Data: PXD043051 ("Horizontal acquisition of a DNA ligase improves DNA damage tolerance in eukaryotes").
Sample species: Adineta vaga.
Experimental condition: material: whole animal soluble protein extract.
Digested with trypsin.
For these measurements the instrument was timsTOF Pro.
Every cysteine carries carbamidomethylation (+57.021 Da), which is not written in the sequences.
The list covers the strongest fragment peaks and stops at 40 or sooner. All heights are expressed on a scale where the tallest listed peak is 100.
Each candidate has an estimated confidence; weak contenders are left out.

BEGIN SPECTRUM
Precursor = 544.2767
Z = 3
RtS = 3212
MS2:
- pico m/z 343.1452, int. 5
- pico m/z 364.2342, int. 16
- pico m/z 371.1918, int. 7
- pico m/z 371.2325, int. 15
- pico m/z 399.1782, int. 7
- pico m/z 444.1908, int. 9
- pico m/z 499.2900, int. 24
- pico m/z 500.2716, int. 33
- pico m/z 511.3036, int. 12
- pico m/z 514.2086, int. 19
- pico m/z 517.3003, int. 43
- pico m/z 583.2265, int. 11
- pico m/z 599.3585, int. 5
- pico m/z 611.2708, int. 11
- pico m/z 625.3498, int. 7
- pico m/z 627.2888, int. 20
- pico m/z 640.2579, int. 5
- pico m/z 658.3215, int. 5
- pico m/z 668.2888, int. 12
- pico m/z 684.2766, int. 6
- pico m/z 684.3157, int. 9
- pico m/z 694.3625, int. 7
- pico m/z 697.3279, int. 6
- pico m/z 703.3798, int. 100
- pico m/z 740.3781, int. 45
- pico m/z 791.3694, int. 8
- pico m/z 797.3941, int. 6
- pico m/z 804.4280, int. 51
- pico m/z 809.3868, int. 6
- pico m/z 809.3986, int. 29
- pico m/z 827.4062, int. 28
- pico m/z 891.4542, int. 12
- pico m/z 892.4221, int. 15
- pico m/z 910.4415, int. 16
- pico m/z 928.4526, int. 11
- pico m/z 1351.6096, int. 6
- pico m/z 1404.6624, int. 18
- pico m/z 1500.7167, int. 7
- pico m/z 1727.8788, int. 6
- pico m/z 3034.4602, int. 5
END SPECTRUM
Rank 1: LIHFNDSTWQELK
Probability: 0.99
Lower-ranked matches: none in contention
Chemical formula: C75H111N19O22
Theoretical neutral mass: 1629.8151 Da
Precursor mass error: -4.2 ppm
Share of listed intensity explained: 77%
Bonds covered: 8 of 12
Measured neutral mass: 1629.808 Da
Order taken from the database: Q10-K13
Fragment assignments: 517.3003 y(4) | 703.3798 y(5) | 804.4280 y(6) | 891.4542 y(7) | 1404.6624 y(11) | 364.2342 b(3) | 511.3036 b(4) | 625.3498 b(5) | 740.3781 b(6) | 827.4062 b(7) | 928.4526 b(8) | 371.2325 y(3)-H2O | 499.2900 y(4)-H2O | 500.2716 y(4)-NH3 | 1500.7167 y(12)-NH3 | 809.3986 b(7)-H2O | 910.4415 b(8)-H2O | 371.1918 internal QEL | 399.1782 internal HFN | 444.1908 internal WQE | 514.2086 internal HFND